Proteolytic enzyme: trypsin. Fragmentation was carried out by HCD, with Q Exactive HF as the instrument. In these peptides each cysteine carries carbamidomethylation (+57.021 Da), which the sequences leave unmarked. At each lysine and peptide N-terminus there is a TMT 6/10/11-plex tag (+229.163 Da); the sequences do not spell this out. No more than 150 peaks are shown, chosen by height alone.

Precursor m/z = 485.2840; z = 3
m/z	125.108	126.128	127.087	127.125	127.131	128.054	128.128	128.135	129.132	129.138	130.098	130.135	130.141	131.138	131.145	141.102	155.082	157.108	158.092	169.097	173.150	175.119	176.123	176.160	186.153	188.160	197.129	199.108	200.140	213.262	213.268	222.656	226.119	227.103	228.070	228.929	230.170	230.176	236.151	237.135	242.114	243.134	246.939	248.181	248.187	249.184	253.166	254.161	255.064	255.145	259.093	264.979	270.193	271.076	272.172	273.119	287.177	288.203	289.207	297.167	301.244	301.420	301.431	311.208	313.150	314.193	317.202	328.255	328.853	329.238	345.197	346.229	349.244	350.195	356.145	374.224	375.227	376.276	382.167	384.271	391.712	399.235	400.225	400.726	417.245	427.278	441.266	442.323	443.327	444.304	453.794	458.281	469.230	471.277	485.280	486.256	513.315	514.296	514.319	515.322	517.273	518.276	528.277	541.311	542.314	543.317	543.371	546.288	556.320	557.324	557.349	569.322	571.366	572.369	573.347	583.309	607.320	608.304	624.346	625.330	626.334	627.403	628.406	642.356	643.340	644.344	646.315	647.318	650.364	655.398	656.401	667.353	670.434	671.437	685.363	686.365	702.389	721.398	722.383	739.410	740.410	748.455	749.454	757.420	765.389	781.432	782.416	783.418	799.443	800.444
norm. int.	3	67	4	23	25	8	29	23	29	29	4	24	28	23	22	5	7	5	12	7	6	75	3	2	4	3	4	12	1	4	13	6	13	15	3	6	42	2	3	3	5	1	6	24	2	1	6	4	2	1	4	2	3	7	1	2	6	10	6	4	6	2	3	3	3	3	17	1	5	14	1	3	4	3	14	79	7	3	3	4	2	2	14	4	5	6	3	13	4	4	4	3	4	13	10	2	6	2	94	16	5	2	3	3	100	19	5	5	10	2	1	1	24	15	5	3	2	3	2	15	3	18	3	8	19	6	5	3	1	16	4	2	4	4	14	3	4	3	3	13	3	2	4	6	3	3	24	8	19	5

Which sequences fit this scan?
* SGPALPEELRR (prob. 99%)

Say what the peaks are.
y1 175.119 | y3 444.304 | y3^2 222.656 | y4 573.347 | y4^2 287.177 | y5 702.389 | y6 799.443 | y6^2 400.225 | y10^2 569.322 | b1 317.202 | b2 374.224 | b3 471.277 | b4 542.314 | b5 655.398 | y1-H2O 157.108 | y1-NH3 158.092 | y2-NH3 314.193 | y3-NH3 427.278 | y4-NH3 556.320 | y5-NH3 685.363 | y6-H2O 781.432 | y6-NH3 782.416 | y6-NH3^2 391.712 | a2 346.229 | a4 514.319 | a5 627.403 | precursor^3 485.280 | GP-CO internal 127.087 | PA-CO internal 141.102 | GP internal 155.082 | PA internal 169.097 | PE-CO internal 199.108 | GPA internal 226.119 | PE internal 227.103 | EL internal 243.134 | EE internal 259.093 | LR internal 270.193 | PEE internal 356.145 | ELR internal 399.235 | LPEE internal 469.230 | EELR internal 528.277 | PEELR internal 625.330 | cleaved tag 230.170 | tag reporter 126.128 | tag reporter 127.125 | tag reporter 127.131 | tag reporter 128.128 | tag reporter 128.135 | tag reporter 129.132 | tag reporter 129.138 | tag reporter 130.135 | tag reporter 130.141 | tag reporter 131.138 | tag reporter 131.145 | y1 M+1 176.123 | b2 M+1 375.227 | y6^2 M+1 400.726 | a4 M+1 515.322 | b4 M+1 543.317 | y4-NH3 M+1 557.324 | PEELR internal M+1 626.334 | a5 M+1 628.406 | b5 M+1 656.401 | y5-NH3 M+1 686.365 | y6-NH3 M+1 783.418 | y6 M+1 800.444